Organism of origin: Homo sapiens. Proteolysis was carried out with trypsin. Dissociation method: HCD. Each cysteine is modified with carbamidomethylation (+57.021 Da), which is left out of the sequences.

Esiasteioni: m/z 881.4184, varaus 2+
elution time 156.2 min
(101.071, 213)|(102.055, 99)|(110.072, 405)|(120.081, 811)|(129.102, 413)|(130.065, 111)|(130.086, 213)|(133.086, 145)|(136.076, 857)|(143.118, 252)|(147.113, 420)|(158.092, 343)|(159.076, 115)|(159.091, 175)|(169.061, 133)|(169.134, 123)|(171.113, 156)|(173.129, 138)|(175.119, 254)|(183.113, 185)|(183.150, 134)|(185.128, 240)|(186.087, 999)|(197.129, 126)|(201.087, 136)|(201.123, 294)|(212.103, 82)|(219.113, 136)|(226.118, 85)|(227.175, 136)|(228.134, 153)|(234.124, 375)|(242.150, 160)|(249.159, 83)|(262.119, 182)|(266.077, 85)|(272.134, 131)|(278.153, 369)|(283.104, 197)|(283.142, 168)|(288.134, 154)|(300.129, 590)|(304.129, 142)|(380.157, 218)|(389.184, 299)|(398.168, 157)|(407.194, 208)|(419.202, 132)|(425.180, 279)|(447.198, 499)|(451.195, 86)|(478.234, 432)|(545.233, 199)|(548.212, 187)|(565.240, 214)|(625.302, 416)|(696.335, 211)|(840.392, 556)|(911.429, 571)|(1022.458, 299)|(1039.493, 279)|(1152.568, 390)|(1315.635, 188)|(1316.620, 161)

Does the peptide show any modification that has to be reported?
No, none.

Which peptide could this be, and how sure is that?
NANFYLQAGSAFAEMK, 0.99

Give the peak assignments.
186.087 -> b2, 136.076 -> Imm-Y, 120.081 -> Imm-F, 300.129 -> b3, 911.429 -> y9, 840.392 -> y8, 447.198 -> b4, 478.234 -> y4, 147.113 -> y1, 625.302 -> y5, 129.102 -> y1-18, 1152.568 -> y11, 234.124 -> NF-28 internal, 278.153 -> y2, 158.092 -> a2, 389.184 -> y3-18, 1022.458 -> y10-17, 1039.493 -> y10, 425.180 -> NFY internal, 101.071 -> Imm-Q, 130.086 -> y1-17, 696.335 -> y6, 407.194 -> y3, 283.104 -> b3-17, 1315.635 -> y12, 262.119 -> NF internal, 242.150 -> LQ internal, 201.087 -> AE internal, 219.113 -> AF internal, 169.061 -> b2-17, 419.202 -> a4, 272.134 -> a3, 159.076 -> SA internal, 102.055 -> Imm-E

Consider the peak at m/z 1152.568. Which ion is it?
m/z 1152.568, ion y11, the last 11 residues (LQAGSAFAEMK), charge 1+.